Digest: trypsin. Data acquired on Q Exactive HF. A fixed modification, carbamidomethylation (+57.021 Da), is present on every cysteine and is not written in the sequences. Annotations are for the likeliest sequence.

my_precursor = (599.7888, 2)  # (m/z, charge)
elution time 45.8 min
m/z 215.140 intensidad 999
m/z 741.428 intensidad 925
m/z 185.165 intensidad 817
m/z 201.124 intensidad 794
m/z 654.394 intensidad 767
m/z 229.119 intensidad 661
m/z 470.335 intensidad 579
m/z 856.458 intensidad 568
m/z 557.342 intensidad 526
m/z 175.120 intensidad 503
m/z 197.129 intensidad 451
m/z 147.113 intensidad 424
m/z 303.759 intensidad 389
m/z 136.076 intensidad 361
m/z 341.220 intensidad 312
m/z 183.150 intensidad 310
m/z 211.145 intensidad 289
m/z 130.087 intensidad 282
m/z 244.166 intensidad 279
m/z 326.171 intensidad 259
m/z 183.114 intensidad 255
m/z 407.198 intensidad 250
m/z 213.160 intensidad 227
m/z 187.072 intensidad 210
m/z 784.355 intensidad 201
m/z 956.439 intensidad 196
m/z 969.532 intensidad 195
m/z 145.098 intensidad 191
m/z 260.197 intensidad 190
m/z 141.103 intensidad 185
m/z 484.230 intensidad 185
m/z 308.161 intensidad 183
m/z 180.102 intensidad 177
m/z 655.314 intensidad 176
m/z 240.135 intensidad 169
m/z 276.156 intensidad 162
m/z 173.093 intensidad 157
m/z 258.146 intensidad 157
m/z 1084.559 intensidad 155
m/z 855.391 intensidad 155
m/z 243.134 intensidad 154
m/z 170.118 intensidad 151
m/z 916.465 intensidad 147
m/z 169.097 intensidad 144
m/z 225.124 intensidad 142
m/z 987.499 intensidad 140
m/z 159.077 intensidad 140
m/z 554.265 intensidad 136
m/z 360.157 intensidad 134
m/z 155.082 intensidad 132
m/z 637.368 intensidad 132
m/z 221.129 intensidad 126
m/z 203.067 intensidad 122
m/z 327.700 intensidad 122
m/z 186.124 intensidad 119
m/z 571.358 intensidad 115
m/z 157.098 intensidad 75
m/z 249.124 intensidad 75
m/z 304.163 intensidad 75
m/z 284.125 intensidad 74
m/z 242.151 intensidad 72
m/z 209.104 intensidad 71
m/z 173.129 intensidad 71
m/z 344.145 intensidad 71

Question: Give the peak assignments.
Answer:
215.140,a2
147.113,y1
130.087,y1-NH3
326.171,b3-H2O
407.198,y3
784.355,y6
956.439,y8
655.314,y5
276.156,y2
258.146,y2-H2O
855.391,y7
243.134,b2
225.124,b2-H2O
554.265,y4

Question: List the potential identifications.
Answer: EITAETFMEK [confident, 99%]
Probable co-eluting peptide: LDIDSPPITAR, 2+, precursor 599.33. Ions: y1 175.120, b2 229.119, y5 557.342, y6 654.394, y7 741.428, y8 856.458, y9 969.532, y10 1084.559